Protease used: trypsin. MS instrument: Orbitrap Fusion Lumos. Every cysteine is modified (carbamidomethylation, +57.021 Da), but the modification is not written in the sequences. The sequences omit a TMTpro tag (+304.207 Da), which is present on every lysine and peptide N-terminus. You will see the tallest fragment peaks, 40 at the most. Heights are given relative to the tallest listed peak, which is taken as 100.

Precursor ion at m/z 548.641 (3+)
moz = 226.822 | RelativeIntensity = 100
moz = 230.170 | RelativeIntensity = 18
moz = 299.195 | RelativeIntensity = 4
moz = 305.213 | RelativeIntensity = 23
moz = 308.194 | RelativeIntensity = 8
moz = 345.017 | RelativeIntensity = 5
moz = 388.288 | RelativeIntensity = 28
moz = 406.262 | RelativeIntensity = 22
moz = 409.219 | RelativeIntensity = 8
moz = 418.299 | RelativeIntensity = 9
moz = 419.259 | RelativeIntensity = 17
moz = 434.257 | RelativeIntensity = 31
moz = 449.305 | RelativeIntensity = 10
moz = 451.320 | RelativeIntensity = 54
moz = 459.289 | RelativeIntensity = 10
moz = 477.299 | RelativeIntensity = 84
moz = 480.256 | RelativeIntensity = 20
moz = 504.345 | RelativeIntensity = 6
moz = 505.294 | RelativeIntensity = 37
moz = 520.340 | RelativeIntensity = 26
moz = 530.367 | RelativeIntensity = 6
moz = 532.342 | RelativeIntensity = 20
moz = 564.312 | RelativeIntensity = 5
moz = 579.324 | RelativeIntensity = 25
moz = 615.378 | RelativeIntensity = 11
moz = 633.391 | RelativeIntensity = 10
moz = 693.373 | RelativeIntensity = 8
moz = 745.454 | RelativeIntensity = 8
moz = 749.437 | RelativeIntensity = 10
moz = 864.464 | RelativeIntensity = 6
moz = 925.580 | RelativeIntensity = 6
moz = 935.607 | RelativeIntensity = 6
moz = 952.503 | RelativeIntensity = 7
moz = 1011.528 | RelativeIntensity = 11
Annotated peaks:
ion	m/z
tag ion	305.213
y3	409.219
b1	419.259
y4	480.256
a2	504.345
b2	532.342
y5	579.324
b3-H2O	615.378
b3	633.391
y7	749.437
y8	864.464
b6	952.503
y9	1011.528
Best match: NITFDGLVAAYR, confident, 99%
PTMs: only the fixed ones; Theoretical neutral mass: 1642.9003 Da; Backbone bonds with an ion: 9 of 11